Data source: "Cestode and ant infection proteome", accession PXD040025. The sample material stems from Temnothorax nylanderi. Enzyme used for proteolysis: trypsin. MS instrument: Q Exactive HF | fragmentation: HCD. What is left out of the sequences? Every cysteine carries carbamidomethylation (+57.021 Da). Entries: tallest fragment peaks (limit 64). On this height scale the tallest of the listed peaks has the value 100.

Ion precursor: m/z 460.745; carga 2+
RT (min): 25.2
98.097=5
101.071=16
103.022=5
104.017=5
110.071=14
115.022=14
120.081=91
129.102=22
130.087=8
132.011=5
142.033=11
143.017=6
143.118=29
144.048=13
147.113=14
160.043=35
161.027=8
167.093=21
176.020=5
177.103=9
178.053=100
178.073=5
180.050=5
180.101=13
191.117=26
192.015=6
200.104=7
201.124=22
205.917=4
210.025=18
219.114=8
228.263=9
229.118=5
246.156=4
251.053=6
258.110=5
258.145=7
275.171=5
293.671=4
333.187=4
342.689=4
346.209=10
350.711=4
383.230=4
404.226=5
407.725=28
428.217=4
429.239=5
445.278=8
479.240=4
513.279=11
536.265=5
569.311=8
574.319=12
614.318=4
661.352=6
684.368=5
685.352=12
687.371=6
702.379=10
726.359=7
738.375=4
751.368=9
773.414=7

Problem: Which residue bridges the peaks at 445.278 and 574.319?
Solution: The peaks are 129.041 apart, matching glutamate (E) with residue mass 129.043.

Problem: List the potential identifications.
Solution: FAQEVAQK
How sure: 99%

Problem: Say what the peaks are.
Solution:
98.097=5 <none>
101.071=16 <imm. Q>
103.022=5 <none>
104.017=5 <none>
110.071=14 <none>
115.022=14 <none>
120.081=91 <imm. F>
129.102=22 <y(1)-H2O>
130.087=8 <y(1)-NH3>
132.011=5 <none>
142.033=11 <none>
143.017=6 <none>
143.118=29 <none>
144.048=13 <none>
147.113=14 <y(1)>
160.043=35 <none>
161.027=8 <none>
167.093=21 <none>
176.020=5 <none>
177.103=9 <none>
178.053=100 <none>
178.073=5 <none>
180.050=5 <none>
180.101=13 <none>
191.117=26 <a(2)>
192.015=6 <none>
200.104=7 <none>
201.124=22 <none>
205.917=4 <none>
210.025=18 <none>
219.114=8 <b(2)>
228.263=9 <none>
229.118=5 <none>
246.156=4 <none>
251.053=6 <none>
258.110=5 <none>
258.145=7 <y(2)-NH3>
275.171=5 <y(2)>
293.671=4 <none>
333.187=4 <none>
342.689=4 <y(6)-H2O²⁺>
346.209=10 <y(3)>
350.711=4 <none>
383.230=4 <none>
404.226=5 <none>
407.725=28 <none>
428.217=4 <int(AQEV)>
429.239=5 <none>
445.278=8 <y(4)>
479.240=4 <none>
513.279=11 <none>
536.265=5 <none>
569.311=8 <none>
574.319=12 <y(5)>
614.318=4 <none>
661.352=6 <none>
684.368=5 <y(6)-H2O>
685.352=12 <y(6)-NH3>
687.371=6 <none>
702.379=10 <y(6)>
726.359=7 <none>
738.375=4 <none>
751.368=9 <none>
773.414=7 <y(7)>

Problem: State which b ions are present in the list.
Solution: b2.

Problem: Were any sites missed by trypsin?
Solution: No.